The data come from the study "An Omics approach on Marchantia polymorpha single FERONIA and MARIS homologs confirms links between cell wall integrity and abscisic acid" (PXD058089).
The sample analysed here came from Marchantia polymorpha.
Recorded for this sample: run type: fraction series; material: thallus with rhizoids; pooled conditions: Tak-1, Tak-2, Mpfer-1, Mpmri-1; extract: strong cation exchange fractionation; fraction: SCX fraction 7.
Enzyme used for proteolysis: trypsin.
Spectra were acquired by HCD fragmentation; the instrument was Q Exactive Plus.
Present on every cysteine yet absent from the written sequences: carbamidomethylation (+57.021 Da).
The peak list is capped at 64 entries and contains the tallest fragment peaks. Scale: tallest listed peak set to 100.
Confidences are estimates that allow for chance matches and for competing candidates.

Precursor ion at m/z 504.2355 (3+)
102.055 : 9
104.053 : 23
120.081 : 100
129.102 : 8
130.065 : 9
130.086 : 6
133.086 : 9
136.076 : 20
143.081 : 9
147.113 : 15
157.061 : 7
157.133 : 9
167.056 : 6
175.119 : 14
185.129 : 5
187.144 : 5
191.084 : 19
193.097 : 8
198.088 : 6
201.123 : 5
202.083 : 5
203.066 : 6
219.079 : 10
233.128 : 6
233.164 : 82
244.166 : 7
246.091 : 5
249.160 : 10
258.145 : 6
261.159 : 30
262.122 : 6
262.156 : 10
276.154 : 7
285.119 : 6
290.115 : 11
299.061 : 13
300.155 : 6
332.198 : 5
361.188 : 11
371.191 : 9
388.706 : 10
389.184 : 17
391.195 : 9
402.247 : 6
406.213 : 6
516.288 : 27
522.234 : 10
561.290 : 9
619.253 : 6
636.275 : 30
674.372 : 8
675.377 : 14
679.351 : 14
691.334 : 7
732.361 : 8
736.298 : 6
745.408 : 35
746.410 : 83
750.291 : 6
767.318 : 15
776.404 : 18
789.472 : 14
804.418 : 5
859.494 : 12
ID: NSTISAGLMNMESR (fairly high)
PTMs: none | Molecular formula: C59H103N19O23S2 | Calculated mass: 1509.6916 Da | Cleavages seen: 6 of 13 | Species: Marchantia polymorpha | Residues the ladder does not order: N1-S2, T3-L8, E12-S13
Matched peaks:
102.055 : 9 Imm-E
104.053 : 23 Imm-M
120.081 : 100 ?
129.102 : 8 ?
130.065 : 9 ?
130.086 : 6 ?
133.086 : 9 ?
136.076 : 20 ?
143.081 : 9 ?
147.113 : 15 ?
157.061 : 7 ?
157.133 : 9 ?
167.056 : 6 ?
175.119 : 14 y1
185.129 : 5 ?
187.144 : 5 ?
191.084 : 19 ?
193.097 : 8 ?
198.088 : 6 ?
201.123 : 5 ?
202.083 : 5 b2
203.066 : 6 ?
219.079 : 10 ?
233.128 : 6 ?
233.164 : 82 ?
244.166 : 7 ?
246.091 : 5 ?
249.160 : 10 ?
258.145 : 6 ?
261.159 : 30 ?
262.122 : 6 ?
262.156 : 10 ?
276.154 : 7 ?
285.119 : 6 b3-H2O
290.115 : 11 ?
299.061 : 13 ?
300.155 : 6 ?
332.198 : 5 ?
361.188 : 11 ?
371.191 : 9 ?
388.706 : 10 ?
389.184 : 17 ?
391.195 : 9 y3
402.247 : 6 ?
406.213 : 6 ?
516.288 : 27 ?
522.234 : 10 y4
561.290 : 9 ?
619.253 : 6 y5-NH3
636.275 : 30 y5
674.372 : 8 ?
675.377 : 14 ?
679.351 : 14 ?
691.334 : 7 ?
732.361 : 8 ?
736.298 : 6 ?
745.408 : 35 ?
746.410 : 83 ?
750.291 : 6 y6-NH3
767.318 : 15 y6
776.404 : 18 ?
789.472 : 14 ?
804.418 : 5 ?
859.494 : 12 ?
Likely also present: FLAIDAVEK (2+, m/z 503.28): y1 147.11, b2 261.16, y2 276.15, b3 332.20, y5 561.29, y6 674.37, y7 745.41